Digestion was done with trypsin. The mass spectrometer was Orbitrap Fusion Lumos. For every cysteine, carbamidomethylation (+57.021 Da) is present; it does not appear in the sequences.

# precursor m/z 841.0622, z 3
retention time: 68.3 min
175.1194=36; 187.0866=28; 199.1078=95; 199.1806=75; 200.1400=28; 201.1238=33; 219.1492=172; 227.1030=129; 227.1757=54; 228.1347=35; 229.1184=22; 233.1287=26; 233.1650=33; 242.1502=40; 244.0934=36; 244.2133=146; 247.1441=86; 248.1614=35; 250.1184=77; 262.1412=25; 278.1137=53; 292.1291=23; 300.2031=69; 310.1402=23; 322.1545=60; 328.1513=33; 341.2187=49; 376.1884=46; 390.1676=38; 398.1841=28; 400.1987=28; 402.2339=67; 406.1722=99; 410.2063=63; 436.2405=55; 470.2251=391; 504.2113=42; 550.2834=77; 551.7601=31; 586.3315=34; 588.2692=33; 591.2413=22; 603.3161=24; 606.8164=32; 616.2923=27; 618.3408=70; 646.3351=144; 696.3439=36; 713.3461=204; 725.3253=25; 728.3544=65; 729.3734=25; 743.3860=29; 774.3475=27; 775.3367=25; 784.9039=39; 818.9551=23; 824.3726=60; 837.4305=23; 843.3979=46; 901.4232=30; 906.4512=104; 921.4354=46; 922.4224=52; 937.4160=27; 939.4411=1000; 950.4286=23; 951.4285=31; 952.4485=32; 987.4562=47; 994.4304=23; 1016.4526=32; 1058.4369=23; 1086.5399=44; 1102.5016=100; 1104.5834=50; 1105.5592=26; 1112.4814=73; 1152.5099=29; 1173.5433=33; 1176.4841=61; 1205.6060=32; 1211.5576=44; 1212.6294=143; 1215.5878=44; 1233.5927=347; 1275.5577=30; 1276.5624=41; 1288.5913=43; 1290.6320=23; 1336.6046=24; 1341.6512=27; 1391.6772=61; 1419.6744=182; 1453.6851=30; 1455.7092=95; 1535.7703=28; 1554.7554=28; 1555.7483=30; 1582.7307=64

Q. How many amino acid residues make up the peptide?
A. Residue count: 20.

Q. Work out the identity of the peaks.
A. 248.1614 y2 +TK, 436.2405 y4 +ST, 550.2834 y5 +N, 713.3461 y6 +Y, 939.4411 y8 +PE, 470.2251 y8^2, 1102.5016 y9 +Y, 551.7601 y9^2, 1288.5913 y10 +W, 247.1441 b2 +FV, 410.2063 b3 +Y, 646.3351 b5 +VH, 743.3860 b6 +P, 906.4512 b7 +Y, 1233.5927 b10 +PTE, 1419.6744 b11 +W, 1582.7307 b12 +Y, 824.3726 y7-H2O, 921.4354 y8-H2O, 922.4224 y8-NH3, 1086.5399 b9-H2O, 1215.5878 b10-H2O, 219.1492 a2, 618.3408 a5, 1205.6060 a10, 1391.6772 a11, 199.1078 int(PT), 227.1030 int(PE), 250.1184 int(YN-CO), 278.1137 int(YN), 310.1402 int(PTE-H2O), 328.1513 int(PTE), 390.1676 int(YPE), 398.1841 int(HPY), 400.1987 int(YVH), 504.2113 int(PEYN), 588.2692 int(PYPTE), 591.2413 int(PEYNS), 774.3475 int(PYPTEW)

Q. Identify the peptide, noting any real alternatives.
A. {"FVYVHPYPTEWYPEYNSTTK": 0.99}

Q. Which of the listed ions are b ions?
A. b2, b3, b5, b6, b7, b10, b11 and b12.

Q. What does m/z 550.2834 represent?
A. That peak, m/z 550.2834, is y5: the last 5 residues (NSTTK), charge 1+.

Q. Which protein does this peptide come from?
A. Galactose/N-acetyl-D-galactosamine lectin light subunit 1 (lgl1, Q03077), residues 190 to 209.

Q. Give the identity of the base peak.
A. mz=939.4411; ion=y8; description=the last 8 residues (PEYNSTTK), charge 1+